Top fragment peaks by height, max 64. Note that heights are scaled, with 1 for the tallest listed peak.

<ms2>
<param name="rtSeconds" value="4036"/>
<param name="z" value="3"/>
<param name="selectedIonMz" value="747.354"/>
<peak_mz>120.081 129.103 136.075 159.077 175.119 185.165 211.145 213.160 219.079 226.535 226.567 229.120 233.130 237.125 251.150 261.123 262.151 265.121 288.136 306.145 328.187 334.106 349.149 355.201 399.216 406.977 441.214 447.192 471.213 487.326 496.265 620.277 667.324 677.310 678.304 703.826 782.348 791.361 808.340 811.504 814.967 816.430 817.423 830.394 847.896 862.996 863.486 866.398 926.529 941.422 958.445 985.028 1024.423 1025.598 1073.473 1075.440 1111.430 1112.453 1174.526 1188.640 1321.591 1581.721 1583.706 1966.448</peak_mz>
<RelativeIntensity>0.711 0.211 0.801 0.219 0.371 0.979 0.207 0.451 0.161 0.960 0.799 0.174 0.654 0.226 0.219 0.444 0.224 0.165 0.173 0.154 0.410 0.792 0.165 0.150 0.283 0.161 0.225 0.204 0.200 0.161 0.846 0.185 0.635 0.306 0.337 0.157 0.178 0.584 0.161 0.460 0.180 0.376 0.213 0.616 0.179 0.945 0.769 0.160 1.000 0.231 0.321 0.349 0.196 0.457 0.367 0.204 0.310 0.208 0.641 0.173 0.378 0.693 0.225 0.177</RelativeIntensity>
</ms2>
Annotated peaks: immonium F (120.081), immonium Y (136.075), y1 (175.119), a2 (185.165), internal LP (211.145), b2 (213.160), internal AM[Oxidation] (219.079), internal LD (229.120), internal PY-CO (233.130), internal PY (261.123), y2 (262.151), b3 (328.187), internal DAM[Oxidation] (334.106), internal QYG (349.149), b4 (399.216), internal LDAM[Oxidation] (447.192), y8-NH3++ (471.213), y4 (496.265), y6 (667.324), y13-H2O++ (782.348), y13++ (791.361), y7 (830.394), y14++ (847.896), y8-NH3 (941.422), y8 (958.445), y9 (1073.473), y10 (1174.526), y11 (1321.591), y13 (1581.721)
Best match: VLDAM[Oxidation]LPYFTDQYGNPHSR - very high
Calculated mass: 2239.0368 Da; Matched intensity: 53%; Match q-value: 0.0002; Order not fixed by the main ion series: V1-L2, P7-Y8, G14-N15, P16-H17

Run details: Sample: Fomitopsis pinicola. The peptides result from digestion with trypsin. Spectra were acquired on Orbitrap Exploris 480.